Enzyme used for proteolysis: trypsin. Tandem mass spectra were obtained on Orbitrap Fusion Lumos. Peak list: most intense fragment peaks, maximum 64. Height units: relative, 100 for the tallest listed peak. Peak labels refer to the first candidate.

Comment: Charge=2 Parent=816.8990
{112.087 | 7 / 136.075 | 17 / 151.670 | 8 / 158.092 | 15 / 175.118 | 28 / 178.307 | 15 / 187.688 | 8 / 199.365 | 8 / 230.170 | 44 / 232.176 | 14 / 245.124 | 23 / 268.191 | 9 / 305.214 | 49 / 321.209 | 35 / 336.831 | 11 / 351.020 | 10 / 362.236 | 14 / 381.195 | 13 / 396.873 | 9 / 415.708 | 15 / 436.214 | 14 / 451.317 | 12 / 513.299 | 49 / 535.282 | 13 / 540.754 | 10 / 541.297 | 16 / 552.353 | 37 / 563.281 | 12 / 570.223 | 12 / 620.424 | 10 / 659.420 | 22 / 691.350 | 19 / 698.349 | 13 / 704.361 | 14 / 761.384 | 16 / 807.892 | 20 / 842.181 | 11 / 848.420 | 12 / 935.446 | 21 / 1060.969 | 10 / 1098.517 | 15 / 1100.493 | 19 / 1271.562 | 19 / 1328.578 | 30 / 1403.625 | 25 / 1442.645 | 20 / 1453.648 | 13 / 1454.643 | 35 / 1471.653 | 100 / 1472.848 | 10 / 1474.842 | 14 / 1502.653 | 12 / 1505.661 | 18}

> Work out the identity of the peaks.
imm R-NH3 = 112.087, imm Y = 136.075, y1-NH3 = 158.092, y1 = 175.118, y2-NH3 = 245.124, whole tag = 305.214, b1 = 362.236, y4 = 436.214, y5 = 535.282, y6 = 698.349, b7 = 704.361, b8 = 761.384, parent-H2O++ = 807.892, b9 = 848.420, b10 = 935.446, b11 = 1098.517, y12 = 1100.493, y15 = 1271.562

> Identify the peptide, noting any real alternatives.
[TMTpro]-GGGGGGGGSSYVSSSR
Conf.: 99%

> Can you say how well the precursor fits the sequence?
The theoretical value, m/z 816.8985, yields a relative error of +0.6 ppm.

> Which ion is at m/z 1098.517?
m/z 1098.517: b11, the first 11 residues (GGGGGGGGSSY), charge 1+.

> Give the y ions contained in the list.
y1, y4, y5, y6, y12 and y15.